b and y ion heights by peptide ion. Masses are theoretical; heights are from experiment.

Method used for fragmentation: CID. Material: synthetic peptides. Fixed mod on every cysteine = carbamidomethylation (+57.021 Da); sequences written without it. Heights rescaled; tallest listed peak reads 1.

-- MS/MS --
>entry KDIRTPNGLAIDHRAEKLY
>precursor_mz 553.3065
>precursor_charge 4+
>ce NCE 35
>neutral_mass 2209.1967
peak_mz, RelativeIntensity, Annotation
182.081, 0.02, y(1)
212.134, 0.01, y(3)²⁺
237.810, 0.01, b(6)³⁺
244.129, 0.01, b(2)
257.161, 0.01, b(4)²⁺
275.824, 0.01, b(7)³⁺
294.831, 0.02, b(8)³⁺
295.165, 0.02, y(2)
306.171, 0.01, y(7)³⁺
307.685, 0.01, b(5)²⁺
344.514, 0.01, y(8)³⁺
356.205, 0.01, b(10)³⁺
356.211, 0.01, b(6)²⁺
357.213, 0.01, b(3)
382.208, 0.01, y(9)³⁺
390.224, 0.01, y(6)²⁺
393.900, 0.01, b(11)³⁺
405.888, 0.01, y(10)³⁺
413.233, 0.01, b(7)²⁺
423.260, 0.01, y(3)
432.242, 0.01, b(12)³⁺
441.743, 0.01, b(8)²⁺
443.582, 0.01, y(11)³⁺
458.754, 1.00, y(7)²⁺
462.589, 0.02, y(12)³⁺
477.928, 0.01, b(13)³⁺
498.285, 0.03, b(9)²⁺
500.604, 0.01, y(13)³⁺
513.314, 0.01, b(4)
516.267, 0.01, y(8)²⁺
532.955, 0.02, y(14)³⁺
533.804, 0.06, b(10)²⁺
572.809, 0.01, y(9)²⁺
590.346, 0.04, b(11)²⁺
596.655, 0.04, b(16)³⁺
608.328, 0.03, y(10)²⁺
614.362, 0.01, b(5)
618.671, 0.02, y(16)³⁺
623.340, 0.02, y(5)
639.354, 0.30, b(17)³⁺
647.859, 0.54, b(12)²⁺
656.366, 0.12, y(17)³⁺
677.048, 0.08, b(18)³⁺
693.380, 0.01, y(12)²⁺
711.415, 0.01, b(6)
716.389, 0.01, b(13)²⁺
750.402, 0.01, y(13)²⁺
779.441, 0.01, y(6)
794.439, 0.01, b(14)²⁺
825.458, 0.01, b(7)
849.452, 0.01, y(15)²⁺
882.479, 0.01, b(8)
894.479, 0.01, b(16)²⁺
916.500, 0.01, y(7)
958.527, 0.01, b(17)²⁺
995.563, 0.01, b(9)
1031.527, 0.01, y(8)
1066.600, 0.01, b(10)
1144.611, 0.01, y(9)
1179.684, 0.01, b(11)
1215.648, 0.01, y(10)
1294.711, 0.01, b(12)

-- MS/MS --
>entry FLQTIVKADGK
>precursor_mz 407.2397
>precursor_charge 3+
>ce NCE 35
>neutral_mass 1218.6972
peak_mz, RelativeIntensity, Annotation
147.113, 0.01, y(1)
160.084, 0.01, y(3)²⁺
204.134, 0.13, y(2)
259.650, 0.01, y(5)²⁺
261.160, 0.13, b(2)
309.184, 0.01, y(6)²⁺
319.161, 0.01, y(3)
365.727, 0.01, y(7)²⁺
389.218, 0.02, b(3)
390.198, 0.02, y(4)
415.760, 0.01, b(7)²⁺
416.250, 0.06, y(8)²⁺
451.279, 0.01, b(8)²⁺
480.280, 1.00, y(9)²⁺
490.266, 0.01, b(4)
508.792, 0.21, b(9)²⁺
518.293, 0.01, y(5)
536.822, 0.19, y(10)²⁺
537.303, 0.13, b(10)²⁺
603.350, 0.01, b(5)
617.362, 0.02, y(6)
702.419, 0.01, b(6)
730.446, 0.01, y(7)
830.513, 0.01, b(7)
831.493, 0.01, y(8)
901.551, 0.01, b(8)

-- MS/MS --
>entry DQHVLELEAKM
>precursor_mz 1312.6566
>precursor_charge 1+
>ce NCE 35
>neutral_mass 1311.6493
peak_mz, RelativeIntensity, Annotation
381.152, 0.05, b(3)
478.233, 0.01, y(4)
480.220, 0.15, b(4)
591.317, 0.03, y(5)
593.304, 0.18, b(5)
720.360, 0.07, y(6)
722.347, 0.47, b(6)
833.444, 0.12, y(7)
835.431, 0.51, b(7)
932.512, 0.05, y(8)
964.473, 0.82, b(8)
1035.510, 1.00, b(9)
1069.571, 0.11, y(9)
1163.605, 0.41, b(10)
1197.630, 0.21, y(10)

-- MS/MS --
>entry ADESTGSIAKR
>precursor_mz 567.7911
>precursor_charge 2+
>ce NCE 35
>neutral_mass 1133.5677
peak_mz, RelativeIntensity, Annotation
175.119, 0.08, y(1)
187.071, 0.07, b(2)
287.687, 0.02, y(5)²⁺
303.214, 0.05, y(2)
316.114, 0.05, b(3)
316.198, 0.05, y(6)²⁺
366.722, 0.05, y(7)²⁺
374.251, 0.11, y(3)
403.146, 0.04, b(4)
410.238, 0.24, y(8)²⁺
474.759, 1.00, y(9)²⁺
487.335, 0.10, y(4)
504.194, 0.04, b(5)
532.273, 0.12, y(10)²⁺
561.215, 0.01, b(6)
574.367, 0.08, y(5)
631.389, 0.40, y(6)
648.247, 0.01, b(7)
732.436, 0.21, y(7)
761.331, 0.01, b(8)
819.468, 0.15, y(8)
832.368, 0.01, b(9)
948.511, 0.03, y(9)
960.463, 0.01, b(10)
1063.538, 0.01, y(10)

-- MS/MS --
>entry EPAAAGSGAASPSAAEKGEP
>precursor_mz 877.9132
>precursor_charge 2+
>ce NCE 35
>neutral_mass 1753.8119
peak_mz, RelativeIntensity, Annotation
298.140, 0.01, b(3)
302.135, 0.01, y(3)
369.177, 0.01, b(4)
430.230, 0.03, y(4)
440.214, 0.02, b(5)
497.235, 0.02, b(6)
522.254, 0.01, y(11)²⁺
559.272, 0.04, y(5)
584.267, 0.05, b(7)
586.283, 0.03, y(13)²⁺
630.309, 0.04, y(6)
641.289, 0.03, b(8)
658.310, 0.01, y(15)²⁺
693.828, 0.01, y(16)²⁺
701.346, 0.03, y(7)
712.326, 0.04, b(9)
727.350, 0.01, b(17)²⁺
729.347, 0.03, y(17)²⁺
755.860, 0.03, b(18)²⁺
783.363, 0.07, b(10)
788.378, 0.04, y(8)
813.392, 0.01, y(19)²⁺
820.382, 1.00, b(19)²⁺
870.395, 0.01, b(11)
885.431, 0.09, y(9)
967.448, 0.01, b(12)
972.463, 0.19, y(10)
1043.500, 0.11, y(11)
1054.480, 0.01, b(13)
1114.537, 0.03, y(12)
1125.517, 0.03, b(14)
1171.559, 0.09, y(13)
1196.554, 0.03, b(15)
1258.591, 0.04, y(14)
1315.612, 0.12, y(15)
1325.597, 0.04, b(16)
1386.650, 0.03, y(16)
1453.692, 0.01, b(17)
1457.687, 0.01, y(17)
1510.713, 0.01, b(18)
1528.724, 0.01, y(18)
1639.756, 0.01, b(19)

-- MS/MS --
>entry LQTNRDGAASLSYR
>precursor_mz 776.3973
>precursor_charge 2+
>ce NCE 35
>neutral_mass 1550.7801
peak_mz, RelativeIntensity, Annotation
242.150, 0.02, b(2)
338.182, 0.05, y(2)
343.198, 0.01, b(3)
384.206, 0.01, y(7)²⁺
393.199, 0.01, b(7)²⁺
412.717, 0.01, y(8)²⁺
425.214, 0.07, y(3)
457.241, 0.01, b(4)
464.236, 0.01, b(9)²⁺
470.230, 0.01, y(9)²⁺
507.752, 0.01, b(10)²⁺
538.298, 0.06, y(4)
548.281, 0.04, y(10)²⁺
564.294, 0.01, b(11)²⁺
605.302, 0.07, y(11)²⁺
613.342, 0.09, b(5)
625.330, 0.14, y(5)
655.826, 0.06, y(12)²⁺
689.341, 0.01, b(13)²⁺
696.367, 0.12, y(6)
719.855, 0.03, y(13)²⁺
728.369, 0.88, b(6)
767.405, 0.98, y(7)
785.390, 0.02, b(7)
824.426, 1.00, y(8)
856.427, 0.05, b(8)
927.464, 0.13, b(9)
939.453, 0.23, y(9)
1014.496, 0.07, b(10)
1095.554, 0.01, y(10)
1127.580, 0.16, b(11)
1209.597, 0.01, y(11)
1214.612, 0.12, b(12)
1310.645, 0.01, y(12)
1377.676, 0.16, b(13)

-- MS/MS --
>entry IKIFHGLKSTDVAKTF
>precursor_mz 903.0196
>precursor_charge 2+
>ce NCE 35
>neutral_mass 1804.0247
peak_mz, RelativeIntensity, Annotation
267.134, 0.01, y(2)
355.270, 0.02, b(3)
395.229, 0.06, y(3)
466.266, 0.04, y(4)
469.303, 0.01, b(8)²⁺
502.339, 0.04, b(4)
555.314, 0.02, y(10)²⁺
563.343, 0.01, b(10)²⁺
565.334, 0.08, y(5)
620.856, 0.03, b(11)²⁺
639.398, 0.18, b(5)
652.354, 0.02, y(12)²⁺
670.390, 0.14, b(12)²⁺
680.361, 0.02, y(6)
696.419, 0.07, b(6)
705.909, 0.50, b(13)²⁺
725.888, 0.08, y(13)²⁺
769.956, 1.00, b(14)²⁺
781.409, 0.04, y(7)
782.430, 0.16, y(14)²⁺
809.503, 0.15, b(7)
820.480, 0.52, b(15)²⁺
846.478, 0.04, y(15)²⁺
868.441, 0.08, y(8)

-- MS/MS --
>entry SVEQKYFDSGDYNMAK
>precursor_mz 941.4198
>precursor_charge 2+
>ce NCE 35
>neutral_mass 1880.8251
peak_mz, RelativeIntensity, Annotation
316.150, 0.02, b(3)
349.190, 0.04, y(3)
443.192, 0.01, y(8)²⁺
444.209, 0.07, b(4)
463.233, 0.06, y(4)
500.706, 0.01, y(9)²⁺
542.751, 0.01, b(9)²⁺
571.262, 0.01, b(10)²⁺
572.304, 0.09, b(5)
574.240, 0.01, y(10)²⁺
626.297, 0.33, y(5)
719.819, 0.12, y(12)²⁺
735.367, 0.33, b(6)
741.324, 0.05, y(6)
767.328, 0.02, b(13)²⁺
783.848, 0.24, y(13)²⁺
798.345, 0.13, y(7)
832.849, 0.07, b(14)²⁺
848.370, 0.26, y(14)²⁺
868.367, 0.07, b(15)²⁺
882.436, 0.19, b(7)
885.377, 0.91, y(8)
897.904, 0.04, y(15)²⁺
997.463, 0.55, b(8)
1000.404, 0.38, y(9)
1084.495, 0.06, b(9)
1141.516, 0.02, b(10)
1147.472, 0.70, y(10)
1256.543, 0.27, b(11)
1310.536, 1.00, y(11)
1419.606, 0.04, b(12)
1438.631, 0.20, y(12)
1533.649, 0.04, b(13)
1566.689, 0.02, y(13)
1664.690, 0.05, b(14)
1695.732, 0.01, y(14)
1735.727, 0.04, b(15)

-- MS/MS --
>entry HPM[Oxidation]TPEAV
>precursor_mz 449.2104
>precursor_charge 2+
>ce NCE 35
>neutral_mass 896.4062
peak_mz, RelativeIntensity, Annotation
189.123, 0.19, y(2)
235.119, 0.02, b(2)
242.105, 0.01, b(4)²⁺
290.631, 0.01, b(5)²⁺
318.166, 0.01, y(3)
355.152, 0.06, b(6)²⁺
382.154, 0.23, b(3)
390.671, 0.80, b(7)²⁺
415.219, 0.12, y(4)
483.202, 0.12, b(4)
516.266, 0.02, y(5)
580.255, 0.01, b(5)
663.302, 0.02, y(6)
709.297, 0.42, b(6)
760.355, 0.01, y(7)
780.334, 1.00, b(7)

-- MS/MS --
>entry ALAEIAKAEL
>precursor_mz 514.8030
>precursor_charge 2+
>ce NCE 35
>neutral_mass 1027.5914
peak_mz, RelativeIntensity, Annotation
185.128, 0.23, b(2)
256.166, 0.15, b(3)
261.145, 0.05, y(2)
266.160, 0.01, y(5)²⁺
322.703, 0.01, y(6)²⁺
332.182, 0.12, y(3)
349.216, 0.02, b(7)²⁺
385.208, 0.37, b(4)
387.224, 0.01, y(7)²⁺
422.742, 0.22, y(8)²⁺
449.256, 0.66, b(9)²⁺
460.277, 0.38, y(4)
479.284, 0.03, y(9)²⁺
498.292, 0.51, b(5)
531.314, 0.81, y(5)
569.329, 0.40, b(6)
644.398, 0.54, y(6)
697.424, 0.24, b(7)
768.461, 0.26, b(8)
773.440, 0.34, y(7)
844.477, 0.69, y(8)
897.504, 1.00, b(9)
957.562, 0.01, y(9)

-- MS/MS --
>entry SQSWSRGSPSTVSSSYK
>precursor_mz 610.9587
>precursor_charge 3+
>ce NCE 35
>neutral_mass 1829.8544
peak_mz, RelativeIntensity, Annotation
199.108, 0.02, y(3)²⁺
216.098, 0.11, b(2)
242.624, 0.01, y(4)²⁺
286.140, 0.01, y(5)²⁺
303.130, 0.02, b(3)
310.176, 0.01, y(2)
366.675, 0.01, b(6)²⁺
386.198, 0.01, y(7)²⁺
395.186, 0.01, b(7)²⁺
397.208, 0.01, y(3)
429.714, 0.10, y(8)²⁺
438.702, 0.08, b(8)²⁺
478.240, 0.25, y(9)²⁺
484.240, 0.02, y(4)
487.228, 0.01, b(9)²⁺
489.209, 0.01, b(4)
521.756, 0.04, y(10)²⁺
530.744, 0.02, b(10)²⁺
550.267, 0.01, y(11)²⁺
571.272, 0.08, y(5)
576.241, 0.01, b(5)
581.268, 0.04, b(11)²⁺
628.318, 0.01, y(12)²⁺
630.802, 0.02, b(12)²⁺
670.341, 0.04, y(6)
671.833, 0.07, y(13)²⁺
674.318, 0.01, b(13)²⁺
717.834, 0.01, b(14)²⁺
732.342, 0.01, b(6)
761.350, 0.01, b(15)²⁺
764.873, 0.25, y(14)²⁺
771.388, 0.04, y(7)
789.364, 0.01, b(7)
808.389, 1.00, y(15)²⁺
842.882, 0.01, b(16)²⁺
858.420, 0.04, y(8)
872.418, 0.01, y(16)²⁺
876.396, 0.11, b(8)
955.473, 0.13, y(9)
1042.505, 0.01, y(10)
1060.481, 0.01, b(10)
1099.527, 0.01, y(11)
1161.528, 0.01, b(11)